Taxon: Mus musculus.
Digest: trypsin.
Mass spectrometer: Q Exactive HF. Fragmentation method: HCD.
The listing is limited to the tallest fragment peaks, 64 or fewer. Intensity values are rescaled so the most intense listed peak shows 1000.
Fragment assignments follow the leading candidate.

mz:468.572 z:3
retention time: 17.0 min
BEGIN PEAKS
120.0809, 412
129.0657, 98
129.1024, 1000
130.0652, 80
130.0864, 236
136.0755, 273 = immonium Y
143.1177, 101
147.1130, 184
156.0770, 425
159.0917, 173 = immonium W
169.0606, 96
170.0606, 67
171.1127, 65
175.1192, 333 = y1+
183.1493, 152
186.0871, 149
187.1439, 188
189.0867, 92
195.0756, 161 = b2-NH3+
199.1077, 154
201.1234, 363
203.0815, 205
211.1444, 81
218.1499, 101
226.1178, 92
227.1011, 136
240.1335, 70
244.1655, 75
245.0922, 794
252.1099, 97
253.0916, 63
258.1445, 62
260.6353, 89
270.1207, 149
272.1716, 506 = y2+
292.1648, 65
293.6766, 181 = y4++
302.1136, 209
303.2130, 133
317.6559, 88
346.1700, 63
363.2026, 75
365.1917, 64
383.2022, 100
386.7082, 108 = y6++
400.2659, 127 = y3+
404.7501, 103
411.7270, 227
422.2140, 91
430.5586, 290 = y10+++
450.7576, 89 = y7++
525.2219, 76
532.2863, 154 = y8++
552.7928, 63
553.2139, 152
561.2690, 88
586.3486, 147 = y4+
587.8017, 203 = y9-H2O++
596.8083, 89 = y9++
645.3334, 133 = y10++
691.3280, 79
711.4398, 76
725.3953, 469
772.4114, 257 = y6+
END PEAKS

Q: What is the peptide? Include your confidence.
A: NPEYKGEWKPR (confident, 99%)